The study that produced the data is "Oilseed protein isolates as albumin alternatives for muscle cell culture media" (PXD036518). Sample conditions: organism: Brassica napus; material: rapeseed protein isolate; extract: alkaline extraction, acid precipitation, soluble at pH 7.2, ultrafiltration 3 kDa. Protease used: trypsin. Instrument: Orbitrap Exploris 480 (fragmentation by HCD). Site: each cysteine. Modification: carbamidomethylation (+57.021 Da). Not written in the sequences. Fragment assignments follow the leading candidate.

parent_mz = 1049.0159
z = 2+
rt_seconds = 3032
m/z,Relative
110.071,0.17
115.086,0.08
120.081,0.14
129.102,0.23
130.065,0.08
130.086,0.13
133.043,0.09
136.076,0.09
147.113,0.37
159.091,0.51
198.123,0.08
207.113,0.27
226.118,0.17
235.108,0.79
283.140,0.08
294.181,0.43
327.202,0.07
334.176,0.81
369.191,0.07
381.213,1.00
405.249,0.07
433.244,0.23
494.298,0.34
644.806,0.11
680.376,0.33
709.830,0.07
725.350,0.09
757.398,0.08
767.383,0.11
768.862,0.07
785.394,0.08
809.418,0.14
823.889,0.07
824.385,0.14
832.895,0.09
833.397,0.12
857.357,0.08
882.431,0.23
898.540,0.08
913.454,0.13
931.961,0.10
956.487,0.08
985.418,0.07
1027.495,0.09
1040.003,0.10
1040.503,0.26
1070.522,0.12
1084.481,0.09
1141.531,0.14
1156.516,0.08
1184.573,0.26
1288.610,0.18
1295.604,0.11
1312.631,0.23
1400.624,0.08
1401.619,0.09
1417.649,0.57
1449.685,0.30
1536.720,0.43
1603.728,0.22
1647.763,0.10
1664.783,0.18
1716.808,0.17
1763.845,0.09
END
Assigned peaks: y3 at 381.213; b3 at 334.176; b2 at 235.108; b12 at 1417.649; immonium W at 159.091; y2 at 294.181; y12 at 1536.720; y1 at 147.113; y4 at 494.298; y5 at 680.376; y11 at 1449.685; a2 at 207.113; y9 at 1184.573; precursor-NH3(2+) at 1040.503; y1-H2O at 129.102; y14(2+) at 882.431; b4 at 433.244; y10 at 1312.631; b13 at 1603.728; b11 at 1288.610; y13 at 1664.783; b14 at 1716.808; immonium H at 110.071; y13-NH3(2+) at 824.385; b10 at 1141.531; y6 at 809.418; immonium F at 120.081; b8 at 913.454; y1-NH3 at 130.086; y8 at 1070.522; y13(2+) isotope at 833.397; b7-H2O at 767.383; y10-NH3 at 1295.604; b11(2+) at 644.806; y13-NH3 at 1647.763; y15(2+) at 931.961; precursor-H2O(2+) at 1040.003; y11(2+) at 725.350; b12-NH3 isotope at 1401.619; immonium Y at 136.076; b9 at 1027.495; y14 at 1763.845; y13(2+) at 832.895; a7 at 757.398; b7 at 785.394; y7 at 956.487; b12-NH3 at 1400.624; y13-H2O(2+) at 823.889; a4 at 405.249; y12(2+) at 768.862; int. VVQ at 327.202
Proposed sequence: AYVVQSHQNNFEWISFK - 99%
Mods: none
Molecular formula: C98H137N25O27
Explained intensity: 91%
Bond coverage: 15 of 16
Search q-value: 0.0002
Observed mass: 2096.017 Da
Termini: one end was not made by the enzyme
Order not shown by the fragments: A1-Y2